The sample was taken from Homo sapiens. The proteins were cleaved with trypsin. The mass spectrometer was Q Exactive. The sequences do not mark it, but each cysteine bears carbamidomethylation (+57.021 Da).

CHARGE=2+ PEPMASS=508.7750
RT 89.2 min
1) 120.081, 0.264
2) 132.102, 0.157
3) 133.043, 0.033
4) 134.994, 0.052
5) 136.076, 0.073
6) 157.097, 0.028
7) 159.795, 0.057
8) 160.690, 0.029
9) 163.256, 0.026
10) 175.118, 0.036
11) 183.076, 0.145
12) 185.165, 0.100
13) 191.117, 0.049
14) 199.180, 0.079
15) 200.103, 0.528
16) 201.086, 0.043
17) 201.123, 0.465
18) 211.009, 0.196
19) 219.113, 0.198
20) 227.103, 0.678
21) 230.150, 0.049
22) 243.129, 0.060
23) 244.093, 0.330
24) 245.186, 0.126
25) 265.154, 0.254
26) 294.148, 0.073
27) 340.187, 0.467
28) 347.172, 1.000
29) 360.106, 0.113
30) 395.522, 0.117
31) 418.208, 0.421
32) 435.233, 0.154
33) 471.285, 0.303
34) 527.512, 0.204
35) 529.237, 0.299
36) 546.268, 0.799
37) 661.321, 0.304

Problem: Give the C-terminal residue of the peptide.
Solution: It is leucine or isoleucine (L/I).

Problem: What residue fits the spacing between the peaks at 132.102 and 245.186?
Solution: A residue mass of 113.084, that of leucine or isoleucine (L/I), matches the observed gap of 113.084.

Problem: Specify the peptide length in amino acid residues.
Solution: 9 residues long.

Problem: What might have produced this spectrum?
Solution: AQFAQPEIL - confident

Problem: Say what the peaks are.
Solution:
132.102 y1
245.186 y2
471.285 y4
200.103 b2
347.172 b3
418.208 b4
546.268 b5
183.076 b2-NH3
529.237 b5-NH3
191.117 int. FA-CO
219.113 int. FA
227.103 int. PE
340.187 int. PEI
120.081 Imm-F

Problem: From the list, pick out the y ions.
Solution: y1, y2 and y4.